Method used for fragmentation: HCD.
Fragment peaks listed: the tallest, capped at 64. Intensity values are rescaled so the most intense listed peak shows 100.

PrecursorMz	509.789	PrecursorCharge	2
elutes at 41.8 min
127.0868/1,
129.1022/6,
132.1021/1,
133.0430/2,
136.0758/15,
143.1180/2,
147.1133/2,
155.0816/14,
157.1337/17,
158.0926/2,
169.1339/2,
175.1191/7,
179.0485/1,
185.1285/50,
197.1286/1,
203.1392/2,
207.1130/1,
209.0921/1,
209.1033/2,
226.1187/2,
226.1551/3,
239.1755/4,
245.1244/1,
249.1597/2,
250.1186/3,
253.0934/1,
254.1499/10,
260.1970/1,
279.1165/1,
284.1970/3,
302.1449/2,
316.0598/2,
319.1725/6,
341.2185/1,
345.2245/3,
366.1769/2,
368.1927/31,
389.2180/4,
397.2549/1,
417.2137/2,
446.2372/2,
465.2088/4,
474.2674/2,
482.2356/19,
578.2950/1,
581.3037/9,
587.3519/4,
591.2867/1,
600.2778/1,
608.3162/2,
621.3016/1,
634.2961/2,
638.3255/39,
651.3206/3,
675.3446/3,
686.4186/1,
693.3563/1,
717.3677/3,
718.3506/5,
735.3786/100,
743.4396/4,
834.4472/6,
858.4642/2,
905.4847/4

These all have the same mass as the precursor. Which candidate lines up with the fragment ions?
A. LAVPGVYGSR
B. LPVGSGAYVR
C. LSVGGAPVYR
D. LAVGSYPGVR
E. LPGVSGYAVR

A, namely LAVPGVYGSR. How many b and y ions does each candidate match? 11 for A, 2 for B, 2 for C, 8 for D and 3 for E.

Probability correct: 0.99
Assignments:
  735.3786 y7
  185.1285 b2
  638.3255 y6
  368.1927 y7(2+)
  482.2356 y4
  157.1337 a2
  136.0758 immonium Y
  155.0816 PG internal
  254.1499 VPG internal
  581.3037 y5
  175.1191 y1
  834.4472 y8
  319.1725 y3
  718.3506 y7-17
  465.2088 y4-17
  905.4847 y9
  284.1970 b3
  717.3677 y7-18
  417.2137 PGVY internal
  302.1449 y3-17
  169.1339 VP-28 internal
  158.0926 y1-17
  127.0868 PG-28 internal
  197.1286 VP internal
  245.1244 y2-17
  621.3016 y6-17